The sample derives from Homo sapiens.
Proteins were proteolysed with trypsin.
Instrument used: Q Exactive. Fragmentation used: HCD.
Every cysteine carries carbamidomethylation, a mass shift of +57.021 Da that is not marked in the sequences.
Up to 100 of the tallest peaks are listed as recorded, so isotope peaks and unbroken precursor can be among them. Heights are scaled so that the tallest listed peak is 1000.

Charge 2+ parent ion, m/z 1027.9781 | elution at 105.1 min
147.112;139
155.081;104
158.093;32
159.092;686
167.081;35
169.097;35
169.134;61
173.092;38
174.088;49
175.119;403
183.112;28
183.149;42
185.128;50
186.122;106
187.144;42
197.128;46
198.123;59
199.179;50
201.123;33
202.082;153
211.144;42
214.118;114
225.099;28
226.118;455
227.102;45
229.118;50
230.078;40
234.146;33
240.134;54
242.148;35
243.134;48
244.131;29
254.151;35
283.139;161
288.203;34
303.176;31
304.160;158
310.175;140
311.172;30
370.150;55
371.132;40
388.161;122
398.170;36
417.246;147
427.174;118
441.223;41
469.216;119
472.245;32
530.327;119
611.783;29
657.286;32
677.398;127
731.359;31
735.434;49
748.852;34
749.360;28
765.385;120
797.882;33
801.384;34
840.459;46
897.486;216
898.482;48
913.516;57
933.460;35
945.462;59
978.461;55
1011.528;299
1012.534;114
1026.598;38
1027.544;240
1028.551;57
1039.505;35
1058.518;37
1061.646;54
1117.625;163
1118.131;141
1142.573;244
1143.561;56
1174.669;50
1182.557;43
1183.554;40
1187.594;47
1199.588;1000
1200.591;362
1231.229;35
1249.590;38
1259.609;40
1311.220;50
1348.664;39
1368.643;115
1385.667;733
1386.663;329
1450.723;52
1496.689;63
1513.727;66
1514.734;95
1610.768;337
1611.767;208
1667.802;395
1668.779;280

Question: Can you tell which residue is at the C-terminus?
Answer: Arginine, R.

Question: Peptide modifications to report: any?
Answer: No modifications to list.

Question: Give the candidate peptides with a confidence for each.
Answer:
#1 NSWGPQWGMNGYFLIER (confident, 99%)

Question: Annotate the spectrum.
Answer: int. GP at 155.081, y_1-NH3+ at 158.093, W immonium at 159.092, a_2+ at 174.088, y_1+ at 175.119, int. PQ-CO at 198.123, b_2+ at 202.082, int. PQ at 226.118, int. IE at 243.134, int. GPQ at 283.139, y_2+ at 304.160, b_3-H2O+ at 370.150, b_3-NH3+ at 371.132, b_3+ at 388.161, y_3+ at 417.246, b_4-H2O+ at 427.174, int. WGPQ at 469.216, y_4+ at 530.327, y_5+ at 677.398, y_12-NH3++ at 748.852, y_6+ at 840.459, y_7+ at 897.486, y_7+ M+1 at 898.482, y_8+ at 1011.528, y_8+ M+1 at 1012.534, y_9+ at 1142.573, y_10-NH3+ at 1182.557, y_10-NH3+ M+1 at 1183.554, y_10+ at 1199.588, y_10+ M+1 at 1200.591, y_11-NH3+ at 1368.643, y_11+ at 1385.667, y_11+ M+1 at 1386.663, y_12-NH3+ at 1496.689, y_12+ at 1513.727, y_12+ M+1 at 1514.734, y_13+ at 1610.768, y_13+ M+1 at 1611.767, y_14+ at 1667.802

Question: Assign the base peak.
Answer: The ion y_10+ gives the peak at m/z 1199.588; it corresponds to the last 10 residues (GMNGYFLIER), charge 1+.